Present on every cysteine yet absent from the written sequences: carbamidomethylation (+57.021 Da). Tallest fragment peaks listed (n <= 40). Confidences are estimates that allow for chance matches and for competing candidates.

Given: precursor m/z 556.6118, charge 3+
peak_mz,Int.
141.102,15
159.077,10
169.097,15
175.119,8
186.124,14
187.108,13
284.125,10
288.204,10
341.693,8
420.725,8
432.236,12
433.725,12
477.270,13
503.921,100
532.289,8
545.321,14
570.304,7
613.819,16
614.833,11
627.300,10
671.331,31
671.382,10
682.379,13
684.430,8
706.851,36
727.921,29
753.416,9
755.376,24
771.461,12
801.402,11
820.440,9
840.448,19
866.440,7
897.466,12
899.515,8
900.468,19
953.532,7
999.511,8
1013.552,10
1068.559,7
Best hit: SAPADSADLSAHLWAR, probability 0.99
Modifications: none
Precursor mass error: +4.3 ppm
Bonds covered: 13 of 15
Protein match: 5'-nucleotidase domain containing 2 (Nt5dc2, A0A8C2QP27)
Residues: 49-64
Taxon: Cricetulus griseus
Observed mass: 1666.814 Da
Peak annotations:
175.119 y1
432.236 y3
545.321 y4
682.379 y5
341.693 y5++
753.416 y6
840.448 y7
420.725 y7++
953.532 y8
477.270 y8++
1068.559 y9
570.304 y10++
613.819 y11++
671.331 y12++
706.851 y13++
755.376 y14++
503.921 y14+++
159.077 b2
141.102 AP-CO internal
169.097 AP internal
284.125 PAD internal

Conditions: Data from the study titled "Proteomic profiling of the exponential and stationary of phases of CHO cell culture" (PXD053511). The specimen is from Cricetulus griseus. The sample: strain: CHO-K1GS (non-antibody producing); material: cell pellet; medium: CD FortiCHO with 4 mM L-glutamine; treatment: cycloheximide before harvest; dose: 100 µg/ml for 5 min; time: 96 h (exponential phase). Protein digestion was performed with trypsin. The instrument was Orbitrap Eclipse, and the fragmentation method was HCD.